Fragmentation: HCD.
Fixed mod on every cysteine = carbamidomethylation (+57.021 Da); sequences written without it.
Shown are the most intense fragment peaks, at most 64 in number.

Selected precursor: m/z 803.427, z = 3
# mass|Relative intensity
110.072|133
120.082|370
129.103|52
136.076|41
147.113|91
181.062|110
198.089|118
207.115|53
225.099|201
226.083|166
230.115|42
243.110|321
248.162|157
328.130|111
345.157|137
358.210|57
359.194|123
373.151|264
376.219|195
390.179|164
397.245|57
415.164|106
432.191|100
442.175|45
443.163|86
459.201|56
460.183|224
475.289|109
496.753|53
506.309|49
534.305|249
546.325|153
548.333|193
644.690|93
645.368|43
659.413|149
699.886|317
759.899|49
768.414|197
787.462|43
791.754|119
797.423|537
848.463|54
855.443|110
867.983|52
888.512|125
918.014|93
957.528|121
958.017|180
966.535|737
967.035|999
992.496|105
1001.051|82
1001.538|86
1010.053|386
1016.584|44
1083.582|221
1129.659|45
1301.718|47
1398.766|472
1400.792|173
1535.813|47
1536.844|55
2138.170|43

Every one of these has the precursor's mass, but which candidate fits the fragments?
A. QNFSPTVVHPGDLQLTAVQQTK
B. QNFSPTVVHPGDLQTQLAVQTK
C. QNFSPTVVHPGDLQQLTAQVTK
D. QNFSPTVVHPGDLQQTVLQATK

The peptide is QNFSPTVVHPGDLQTQLAVQTK (B).

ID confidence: very high
Fragment annotation: 147.113 (y(1)), 248.162 (y(2)), 376.219 (y(3)), 475.289 (y(4)), 546.325 (y(5)), 659.413 (y(6)), 787.462 (y(7)), 888.512 (y(8)), 1016.584 (y(9)), 1129.659 (y(10)), 1301.718 (y(12)), 1398.766 (y(13)), 699.886 (y(13)(2+)), 1535.813 (y(14)), 768.414 (y(14)(2+)), 918.014 (y(17)(2+)), 966.535 (y(18)(2+)), 1010.053 (y(19)(2+)), 1083.582 (y(20)(2+)), 243.110 (b(2)), 390.179 (b(3)), 129.103 (y(1)-18), 358.210 (y(3)-18), 359.194 (y(3)-17), 759.899 (y(14)-17(2+)), 957.528 (y(18)-18(2+)), 958.017 (y(18)-17(2+)), 1001.051 (y(19)-18(2+)), 1001.538 (y(19)-17(2+)), 225.099 (b(2)-18), 226.083 (b(2)-17), 373.151 (b(3)-17), 459.201 (b(4)-18), 460.183 (b(4)-17), 855.443 (b(8)-18), 992.496 (b(9)-18), 496.753 (b(9)-18(2+)), 797.423 (parent-18(3+)), 230.115 (int(QT)), 397.245 (int(PTVV)), 534.305 (int(PTVVH)), 110.072 (imm. H), 120.082 (imm. F), 967.035 (y(18)(2+) iso1)